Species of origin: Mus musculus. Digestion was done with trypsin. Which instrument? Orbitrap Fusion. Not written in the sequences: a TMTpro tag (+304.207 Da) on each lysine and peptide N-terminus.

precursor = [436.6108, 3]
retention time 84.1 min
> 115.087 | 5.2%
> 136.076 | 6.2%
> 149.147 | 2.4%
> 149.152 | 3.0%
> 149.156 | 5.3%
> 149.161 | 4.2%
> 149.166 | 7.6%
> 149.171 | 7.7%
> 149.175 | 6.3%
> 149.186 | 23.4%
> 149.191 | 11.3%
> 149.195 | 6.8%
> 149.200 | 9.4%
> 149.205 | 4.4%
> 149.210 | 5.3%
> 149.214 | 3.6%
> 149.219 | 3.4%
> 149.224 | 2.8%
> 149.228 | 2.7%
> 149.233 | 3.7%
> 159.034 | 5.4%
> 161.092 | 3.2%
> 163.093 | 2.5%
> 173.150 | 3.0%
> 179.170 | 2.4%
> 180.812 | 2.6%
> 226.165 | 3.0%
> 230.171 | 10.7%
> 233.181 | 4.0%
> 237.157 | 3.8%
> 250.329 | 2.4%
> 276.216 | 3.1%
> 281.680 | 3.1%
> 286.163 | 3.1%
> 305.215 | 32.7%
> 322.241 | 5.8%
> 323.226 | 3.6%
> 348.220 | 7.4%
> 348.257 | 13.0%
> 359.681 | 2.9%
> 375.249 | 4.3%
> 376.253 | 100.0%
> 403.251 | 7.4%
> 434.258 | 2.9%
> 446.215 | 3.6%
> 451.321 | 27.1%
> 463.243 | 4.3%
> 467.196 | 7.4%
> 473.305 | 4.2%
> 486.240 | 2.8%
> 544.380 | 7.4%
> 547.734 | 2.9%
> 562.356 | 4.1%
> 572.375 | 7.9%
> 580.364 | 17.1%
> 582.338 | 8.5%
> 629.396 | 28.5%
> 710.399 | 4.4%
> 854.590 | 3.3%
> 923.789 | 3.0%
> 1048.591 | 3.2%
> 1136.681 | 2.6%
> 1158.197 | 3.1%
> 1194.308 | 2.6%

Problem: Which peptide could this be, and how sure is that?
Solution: APVGVEK (prob. 0.98)

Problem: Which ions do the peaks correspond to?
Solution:
m/z 226.17: y1(2+)
m/z 281.68: y2-18(2+)
m/z 305.22: intact tag
m/z 348.26: a1
m/z 376.25: b1
m/z 451.32: y1
m/z 473.31: b2
m/z 544.38: a3
m/z 562.36: y2-18
m/z 572.38: b3
m/z 580.36: y2
m/z 629.40: b4

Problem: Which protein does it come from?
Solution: Cytoplasmic dynein 1 light intermediate chain 2 (Dync1li2, Q6PDL0), residues 2 to 8.

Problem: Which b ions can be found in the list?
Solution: b1, b2, b3 and b4.